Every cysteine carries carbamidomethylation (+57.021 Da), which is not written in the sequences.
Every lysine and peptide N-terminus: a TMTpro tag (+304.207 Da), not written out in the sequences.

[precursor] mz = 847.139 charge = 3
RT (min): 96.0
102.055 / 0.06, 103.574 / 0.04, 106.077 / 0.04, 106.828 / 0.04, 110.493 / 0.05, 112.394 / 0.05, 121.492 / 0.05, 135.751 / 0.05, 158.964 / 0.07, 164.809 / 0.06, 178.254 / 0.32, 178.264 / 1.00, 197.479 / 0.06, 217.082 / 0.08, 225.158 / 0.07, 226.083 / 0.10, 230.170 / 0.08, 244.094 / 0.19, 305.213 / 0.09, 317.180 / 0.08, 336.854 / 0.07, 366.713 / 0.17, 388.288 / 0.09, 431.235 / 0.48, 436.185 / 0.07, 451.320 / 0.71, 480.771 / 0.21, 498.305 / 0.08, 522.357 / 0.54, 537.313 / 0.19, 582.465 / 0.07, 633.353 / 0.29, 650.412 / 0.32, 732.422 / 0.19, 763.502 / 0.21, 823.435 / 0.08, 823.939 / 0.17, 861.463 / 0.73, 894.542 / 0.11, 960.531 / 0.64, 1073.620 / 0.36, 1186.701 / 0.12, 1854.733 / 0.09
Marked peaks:
102.06: Imm-E
217.08: int SE
226.08: int EN-H2O
244.09: int EN
305.21: tag ion
451.32: y1
522.36: y2
633.35: b3
650.41: y3
732.42: b4
763.50: y4
861.46: b5
894.54: y5
960.53: b6
1073.62: b7
1186.70: b8
ID: AQEVEVLLSENEMLQAK
Reliability: confident, 99%
Alternatives: none close
Modified residues: only the fixed ones; Molecular formula: C98[13C]14H189N23[15N]4O36S; Calculated monoisotopic mass: 2538.3860 Da; Explained intensity: 55%; Bonds covered: 11 of 16; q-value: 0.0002; Protein match: GRIP1-associated protein 1 (Gripap1, Q8VD04); Location: 65-81; Neutral mass: 2538.395 Da

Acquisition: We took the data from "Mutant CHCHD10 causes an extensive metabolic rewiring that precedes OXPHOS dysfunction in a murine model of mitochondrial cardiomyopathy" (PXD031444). The sample derives from Mus musculus. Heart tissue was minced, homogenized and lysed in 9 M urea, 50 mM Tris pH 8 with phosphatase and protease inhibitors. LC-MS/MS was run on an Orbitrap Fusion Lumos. The sample: material: heart. The protease used was trypsin. Note that the data were acquired on Orbitrap Fusion Lumos with HCD fragmentation.